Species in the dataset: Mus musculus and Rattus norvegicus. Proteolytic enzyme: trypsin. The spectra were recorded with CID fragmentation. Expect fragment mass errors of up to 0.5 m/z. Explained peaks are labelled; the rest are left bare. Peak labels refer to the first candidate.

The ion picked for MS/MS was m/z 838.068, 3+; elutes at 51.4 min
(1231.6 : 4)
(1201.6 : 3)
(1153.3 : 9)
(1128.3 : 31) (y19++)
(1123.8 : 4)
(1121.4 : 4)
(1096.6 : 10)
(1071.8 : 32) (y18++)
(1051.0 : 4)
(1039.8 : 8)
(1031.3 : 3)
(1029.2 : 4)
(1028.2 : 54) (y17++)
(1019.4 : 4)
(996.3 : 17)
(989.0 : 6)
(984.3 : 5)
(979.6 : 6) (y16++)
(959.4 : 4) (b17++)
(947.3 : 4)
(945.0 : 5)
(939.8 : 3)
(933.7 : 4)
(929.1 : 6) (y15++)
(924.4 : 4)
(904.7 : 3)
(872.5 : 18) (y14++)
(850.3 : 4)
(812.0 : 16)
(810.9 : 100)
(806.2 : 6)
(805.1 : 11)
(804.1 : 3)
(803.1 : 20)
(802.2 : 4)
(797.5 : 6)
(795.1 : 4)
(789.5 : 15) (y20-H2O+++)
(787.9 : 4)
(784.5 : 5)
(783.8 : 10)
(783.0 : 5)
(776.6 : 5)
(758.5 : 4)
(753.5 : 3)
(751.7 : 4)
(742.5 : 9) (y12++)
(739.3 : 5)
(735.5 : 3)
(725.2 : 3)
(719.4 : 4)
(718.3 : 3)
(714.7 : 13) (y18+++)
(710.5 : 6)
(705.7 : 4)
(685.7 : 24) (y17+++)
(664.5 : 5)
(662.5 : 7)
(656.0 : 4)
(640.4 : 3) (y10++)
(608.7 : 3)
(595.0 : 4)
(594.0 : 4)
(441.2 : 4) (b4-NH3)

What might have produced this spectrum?
QEISPTLLM(ox)GM(ox)RPLC(cam)SAQYER [high]

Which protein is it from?
Palmitoyl thioesterase CPT1C (Cpt1c, Q8BGD5, Mus musculus), residues 288 to 308.

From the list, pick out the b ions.
b17.

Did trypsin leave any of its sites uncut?
Missed sites: 0.

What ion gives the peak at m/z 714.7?
The peak at m/z 714.7 is the ion y18+++, which here means the last 18 residues (SPTLLMGMRPLCSAQYER), charge 3+.